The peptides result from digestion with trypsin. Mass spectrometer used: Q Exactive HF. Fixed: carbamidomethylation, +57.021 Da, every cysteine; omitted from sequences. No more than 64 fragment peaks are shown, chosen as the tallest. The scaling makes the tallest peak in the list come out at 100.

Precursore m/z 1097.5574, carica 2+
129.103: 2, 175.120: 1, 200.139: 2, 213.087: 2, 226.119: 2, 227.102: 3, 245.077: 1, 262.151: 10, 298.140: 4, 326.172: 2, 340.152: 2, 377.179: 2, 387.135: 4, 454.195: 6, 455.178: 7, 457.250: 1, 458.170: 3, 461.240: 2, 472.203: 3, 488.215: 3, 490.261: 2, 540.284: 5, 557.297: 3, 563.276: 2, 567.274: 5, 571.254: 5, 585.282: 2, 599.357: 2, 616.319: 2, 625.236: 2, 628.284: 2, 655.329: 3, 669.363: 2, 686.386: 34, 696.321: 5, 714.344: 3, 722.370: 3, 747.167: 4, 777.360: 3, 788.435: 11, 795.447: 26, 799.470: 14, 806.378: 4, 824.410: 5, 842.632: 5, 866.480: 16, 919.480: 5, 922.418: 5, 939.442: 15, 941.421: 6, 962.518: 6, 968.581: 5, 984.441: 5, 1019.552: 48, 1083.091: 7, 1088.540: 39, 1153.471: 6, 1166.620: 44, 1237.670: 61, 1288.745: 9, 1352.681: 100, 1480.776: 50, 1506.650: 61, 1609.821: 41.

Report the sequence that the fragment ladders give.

The precursor's neutral mass is 2193.100 Da, given m/z 1097.5574 and charge 2+.

y series, C-terminal end first, starting from the mass of water plus a proton (19.018):
y1 175.120: +156.102 = R
y2 262.151: +87.031 = S
y3 377.179: +115.028 = D
y4 490.261: +113.082 = L/I
y6 686.386: +196.125 = possibly P + V
y7 799.470: +113.084 = L/I
y8 962.518: +163.048 = Y
y9 1019.552: +57.034 = G
y10 1166.620: +147.068 = F
y11 1237.670: +71.050 = A
y12 1352.681: +115.011 = D
y13 1480.776: +128.095 = K
y14 1609.821: +129.045 = E
Delta (MH+ - last y): 584.29 = an open gap

Starting from a proton (1.007), the b series reads from the N-terminus:
b? 472.203: +471.196 = an open gap
b? 585.282: +113.079 = L/I
b? 714.344: +129.062 = E

That gives [471.196]LEKDAFGYL[196.125]LDSR; these steps do not settle the rest. Each L may be isoleucine.

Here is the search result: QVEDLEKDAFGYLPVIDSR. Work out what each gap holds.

Gap 471.196 -> QVED (471.197)
Gap 196.125 -> PV (196.121)
Its calculated mass is 2193.095 Da, and the precursor gives 2193.100.

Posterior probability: 0.99
Peak labels: {"y1+": 175.12, "y2+": 262.15, "y3+": 377.18, "y4+": 490.26, "y6+": 686.39, "y7+": 799.47, "y8+": 962.52, "y9+": 1019.55, "y10+": 1166.62, "y11+": 1237.67, "y12+": 1352.68, "y13+": 1480.78, "y14+": 1609.82, "y16++": 919.48, "b4+": 472.20, "b5+": 585.28, "b6+": 714.34, "y6-NH3+": 669.36, "b3-NH3+": 340.15, "b4-H2O+": 454.20, "b4-NH3+": 455.18, "b5-H2O+": 567.27, "b6-H2O+": 696.32, "b7-H2O+": 824.41, "b8-H2O+": 939.44, "a2+": 200.14, "precursor-H2O++": 1088.54, "internal-ED": 245.08}